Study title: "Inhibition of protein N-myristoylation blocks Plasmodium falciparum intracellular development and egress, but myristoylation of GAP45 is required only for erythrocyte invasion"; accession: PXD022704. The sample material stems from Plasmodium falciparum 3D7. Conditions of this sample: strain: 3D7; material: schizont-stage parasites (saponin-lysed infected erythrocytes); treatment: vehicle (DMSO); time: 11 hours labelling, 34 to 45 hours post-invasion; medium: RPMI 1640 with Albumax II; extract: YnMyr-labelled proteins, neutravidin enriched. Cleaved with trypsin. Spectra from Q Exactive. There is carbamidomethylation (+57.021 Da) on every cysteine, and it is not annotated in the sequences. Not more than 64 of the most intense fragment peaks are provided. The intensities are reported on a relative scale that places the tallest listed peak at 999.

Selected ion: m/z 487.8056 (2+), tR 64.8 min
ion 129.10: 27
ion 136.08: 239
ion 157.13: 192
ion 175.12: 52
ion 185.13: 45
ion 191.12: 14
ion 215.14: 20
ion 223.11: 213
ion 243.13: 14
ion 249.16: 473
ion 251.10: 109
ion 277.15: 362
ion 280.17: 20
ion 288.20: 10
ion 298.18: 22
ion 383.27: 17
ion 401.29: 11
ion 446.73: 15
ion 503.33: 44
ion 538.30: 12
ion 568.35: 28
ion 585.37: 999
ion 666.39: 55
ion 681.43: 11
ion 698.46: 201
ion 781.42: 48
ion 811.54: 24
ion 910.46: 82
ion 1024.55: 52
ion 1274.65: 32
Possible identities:
1. YLIPSLIR | 99%
Mods: none; Molecular formula: C47H79N11O11; Theoretical neutral mass: 973.5961 Da; Precursor mass error: +0.6 ppm; Share of listed intensity explained: 71%; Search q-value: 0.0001; Protein's organism: Plasmodium falciparum; Measured neutral mass: 973.597 Da; Order not fixed by the main ion series: P4-S5
Annotated peaks: Imm-Y (136.08); y1 (175.12); a2 (249.16); b2 (277.15); int IPS-H2O (280.17); y2 (288.20); int IPS (298.18); y3 (401.29); y5-NH3 (568.35); y5 (585.37); y6-NH3 (681.43); y6 (698.46); y7 (811.54)
Looks chimeric with: ALSYLEDYSLRK, 3+, precursor 486.59. Ions: b2 (185.13); y4 (503.33); y5 (666.39); y6 (781.42); y7 (910.46)